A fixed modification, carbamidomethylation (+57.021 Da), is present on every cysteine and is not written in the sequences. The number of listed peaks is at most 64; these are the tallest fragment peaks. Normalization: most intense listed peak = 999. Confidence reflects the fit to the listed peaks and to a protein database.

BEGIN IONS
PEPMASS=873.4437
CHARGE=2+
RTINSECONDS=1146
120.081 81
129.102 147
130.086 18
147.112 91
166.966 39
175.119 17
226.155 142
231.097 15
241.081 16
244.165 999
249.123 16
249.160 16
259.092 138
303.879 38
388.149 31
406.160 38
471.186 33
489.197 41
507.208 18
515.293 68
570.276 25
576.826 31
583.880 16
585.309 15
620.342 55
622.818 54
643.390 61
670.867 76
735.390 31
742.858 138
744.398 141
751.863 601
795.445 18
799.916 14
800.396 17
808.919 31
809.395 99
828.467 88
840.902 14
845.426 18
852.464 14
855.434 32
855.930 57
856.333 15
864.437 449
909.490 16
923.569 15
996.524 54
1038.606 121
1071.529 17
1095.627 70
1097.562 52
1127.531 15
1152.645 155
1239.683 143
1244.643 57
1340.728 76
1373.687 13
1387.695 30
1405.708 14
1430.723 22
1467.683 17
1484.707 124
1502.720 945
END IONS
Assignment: EEFTSGGPLGQKRDPK, secure
Modified residues: none; Explained intensity: 87%; Backbone bonds with an ion: 13 of 15; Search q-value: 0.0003; Observed mass: 1744.873 Da; Residues whose order the peaks leave open: P8-L9, G10-Q11
Assigned peaks: 244.165 = y2; 1502.720 = b14; 751.863 = b14²⁺; 864.437 = precursor-H2O²⁺; 1152.645 = y11; 129.102 = y1-H2O; 1239.683 = y12; 226.155 = y2-H2O; 744.398 = y14²⁺; 259.092 = b2; 742.858 = b14-H2O²⁺; 1484.707 = b14-H2O; 1038.606 = y9; 147.112 = y1; 828.467 = y7; 120.081 = imm F; 670.867 = y13²⁺; 1340.728 = y13; 1095.627 = y10; 515.293 = y4; 643.390 = y5; 620.342 = y12²⁺; 489.197 = b4-H2O; 406.160 = b3; 576.826 = y11²⁺; 735.390 = y14-H2O²⁺; 808.919 = y15²⁺; 388.149 = b3-H2O; 1387.695 = b13; 130.086 = y1-NH3; 507.208 = b4; 800.396 = b15²⁺; 249.123 = internal FT; 241.081 = b2-H2O; 231.097 = a2; 799.916 = y15-H2O²⁺

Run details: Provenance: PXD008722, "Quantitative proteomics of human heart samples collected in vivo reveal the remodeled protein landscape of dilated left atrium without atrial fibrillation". Material from Homo sapiens was analysed. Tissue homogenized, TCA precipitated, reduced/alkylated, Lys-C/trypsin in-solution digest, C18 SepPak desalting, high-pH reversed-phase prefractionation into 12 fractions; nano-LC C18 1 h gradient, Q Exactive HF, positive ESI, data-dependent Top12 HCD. The sample: material: right atrium biopsy; clinical group: mitral valve regurgitation; fraction: 1. For digestion, trypsin was used. Fragmentation was carried out by HCD.